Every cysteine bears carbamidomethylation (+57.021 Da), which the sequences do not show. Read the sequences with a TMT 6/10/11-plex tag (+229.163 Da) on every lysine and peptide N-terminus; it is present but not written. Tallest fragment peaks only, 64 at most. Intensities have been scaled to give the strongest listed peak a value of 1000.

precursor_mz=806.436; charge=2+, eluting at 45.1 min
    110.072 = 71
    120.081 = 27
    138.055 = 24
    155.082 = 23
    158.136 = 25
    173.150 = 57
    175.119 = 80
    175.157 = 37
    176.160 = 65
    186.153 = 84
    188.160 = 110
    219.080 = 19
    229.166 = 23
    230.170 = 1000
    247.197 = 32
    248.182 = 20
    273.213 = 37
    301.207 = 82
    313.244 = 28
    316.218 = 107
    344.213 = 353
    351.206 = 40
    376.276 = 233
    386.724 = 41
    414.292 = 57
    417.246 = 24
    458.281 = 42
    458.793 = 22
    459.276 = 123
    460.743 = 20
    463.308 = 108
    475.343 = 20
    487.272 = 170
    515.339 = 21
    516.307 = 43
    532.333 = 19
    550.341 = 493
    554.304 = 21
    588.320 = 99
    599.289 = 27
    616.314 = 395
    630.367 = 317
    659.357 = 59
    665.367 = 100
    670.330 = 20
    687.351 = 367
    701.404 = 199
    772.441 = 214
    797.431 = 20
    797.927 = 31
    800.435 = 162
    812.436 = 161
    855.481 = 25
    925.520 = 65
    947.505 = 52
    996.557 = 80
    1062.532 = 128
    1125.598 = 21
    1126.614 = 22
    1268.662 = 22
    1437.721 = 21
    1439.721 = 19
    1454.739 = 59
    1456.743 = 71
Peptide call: NE[Methyl]EAIFDSSK
Match probability: 90%
Mods: methylation on E2 | Explained intensity: 71% | Protein: Titin (Ttn, A2ASS6) | Protein positions: 14464-14473 | Taxon: Mus musculus | Measured neutral mass: 1610.857 Da | Stretches of unproven order: none
Annotation: 120.08 [immonium F]; 230.17 [cleaved tag]; 316.22 [a1]; 344.21 [b1]; 376.28 [y1]; 459.28 [a2]; 463.31 [y2]; 487.27 [b2]; 532.33 [y3-H2O]; 550.34 [y3]; 554.30 [y8-H2O++]; 588.32 [a3]; 599.29 [b3-NH3]; 616.31 [b3]; 659.36 [a4]; 665.37 [y4]; 670.33 [b4-NH3]; 687.35 [b4]; 772.44 [a5]; 797.43 [precursor-H2O++]; 797.93 [precursor-NH3++]; 800.44 [b5]; 812.44 [y5]; 925.52 [y6]; 947.51 [b6]; 996.56 [y7]; 1062.53 [b7]; 1125.60 [y8]; 1268.66 [y9]

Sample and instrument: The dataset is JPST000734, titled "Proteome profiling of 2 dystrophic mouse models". Species of origin: Mus musculus. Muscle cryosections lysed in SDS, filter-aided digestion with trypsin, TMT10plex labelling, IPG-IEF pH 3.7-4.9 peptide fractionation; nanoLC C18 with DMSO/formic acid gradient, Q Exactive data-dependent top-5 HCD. Sample details: strain: C57BL/6 background; material: tibialis anterior muscle; health: mixed: healthy and Duchenne muscular dystrophy models; multiplexed genotypes: wild type, mdx, mdx52 (3 mice each); fraction: IEF fraction 36. The digestion used trypsin. The instrument in this experiment was Q Exactive; ions were fragmented by HCD.